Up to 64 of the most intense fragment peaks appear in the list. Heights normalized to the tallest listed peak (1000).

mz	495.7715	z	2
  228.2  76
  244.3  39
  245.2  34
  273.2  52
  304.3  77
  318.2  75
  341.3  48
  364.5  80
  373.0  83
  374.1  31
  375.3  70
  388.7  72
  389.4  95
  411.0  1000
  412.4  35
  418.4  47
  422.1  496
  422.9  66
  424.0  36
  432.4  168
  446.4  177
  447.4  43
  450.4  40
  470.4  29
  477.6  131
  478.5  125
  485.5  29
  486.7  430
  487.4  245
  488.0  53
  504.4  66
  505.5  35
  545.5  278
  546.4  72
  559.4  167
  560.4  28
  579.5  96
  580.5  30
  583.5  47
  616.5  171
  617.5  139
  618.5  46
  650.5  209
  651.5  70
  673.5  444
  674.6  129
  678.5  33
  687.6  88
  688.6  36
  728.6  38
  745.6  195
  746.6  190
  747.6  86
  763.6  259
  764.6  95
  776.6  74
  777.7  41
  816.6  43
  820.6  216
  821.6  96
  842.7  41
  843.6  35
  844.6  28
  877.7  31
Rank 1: GLFGALQER
Reliability: near certain, 99%
Close rivals: n/a
Modifications: none; Calculated mass: 989.5294 Da; Observed mass: 989.528 Da; Order not shown by the fragments: G1-L2
Annotated peaks: 304.3 (y_2), 432.4 (y_3), 545.5 (y_4), 273.2 (y_4 2+), 616.5 (y_5), 673.5 (y_6), 820.6 (y_7), 411.0 (y_7 2+), 318.2 (b_3), 375.3 (b_4), 446.4 (b_5), 559.4 (b_6), 687.6 (b_7), 816.6 (b_8), 418.4 (a_5), 486.7 (parent-H2O 2+), 447.4 (b_5 isotope), 546.4 (y_4 isotope), 560.4 (b_6 isotope), 674.6 (y_6 isotope), 688.6 (b_7 isotope), 821.6 (y_7 isotope)

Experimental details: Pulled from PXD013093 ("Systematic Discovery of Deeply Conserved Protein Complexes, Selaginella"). The sample is from Selaginella moellendorffii. Experimental condition: run type: fraction series; material: green tissue; extract: native protein extract, size exclusion chromatography; fraction: SEC fraction 26. The digesting enzyme was trypsin. MS/MS acquired on Orbitrap Fusion Lumos. Fragments were measured at unit resolution, so match them within 0.5 m/z.